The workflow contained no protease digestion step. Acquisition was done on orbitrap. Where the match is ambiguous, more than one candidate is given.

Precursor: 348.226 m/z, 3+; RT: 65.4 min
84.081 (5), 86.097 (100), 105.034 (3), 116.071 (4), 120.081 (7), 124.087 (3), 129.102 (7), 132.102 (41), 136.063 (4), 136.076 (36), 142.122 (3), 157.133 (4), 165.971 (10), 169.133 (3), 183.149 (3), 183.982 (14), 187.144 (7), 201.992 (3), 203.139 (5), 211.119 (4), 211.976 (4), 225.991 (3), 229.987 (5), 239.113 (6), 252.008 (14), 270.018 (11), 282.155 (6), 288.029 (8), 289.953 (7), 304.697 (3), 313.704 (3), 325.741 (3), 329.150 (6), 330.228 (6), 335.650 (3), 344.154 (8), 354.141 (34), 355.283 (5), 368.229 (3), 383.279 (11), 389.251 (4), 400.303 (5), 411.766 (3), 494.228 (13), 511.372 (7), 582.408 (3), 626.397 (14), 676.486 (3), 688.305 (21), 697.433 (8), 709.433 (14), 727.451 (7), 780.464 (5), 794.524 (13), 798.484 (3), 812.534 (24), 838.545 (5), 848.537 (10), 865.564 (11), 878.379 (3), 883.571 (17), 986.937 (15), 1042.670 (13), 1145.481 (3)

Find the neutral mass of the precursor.
The neutral mass is 1041.656 Da, from (m/z − 1.00728) × 3.

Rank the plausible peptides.
RLIKDTLAL, 99%

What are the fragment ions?
ion	m/z
y1 +L	132.102
y2 +A	203.139
b3 +RLI	383.279
b4 +K	511.372
b5 +D	626.397
b5^2+	313.704
b6 +T	727.451
b5-H2O^2+	304.697
b6-H2O	709.433
b7-H2O^2+	411.766
a3	355.283
p	1042.670
K-NH3 immonium	84.081
L/I immonium	86.097

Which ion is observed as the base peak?
At m/z 86.097 the ion is L/I immonium, which denotes the immonium ion of leucine or isoleucine.

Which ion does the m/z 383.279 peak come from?
The ion observed at m/z 383.279 is b3. It represents the first 3 residues (RLI), charge 1+.

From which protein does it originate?
Autophagy-related protein 101 (ATG101, Q9BSB4), residues 210 to 218.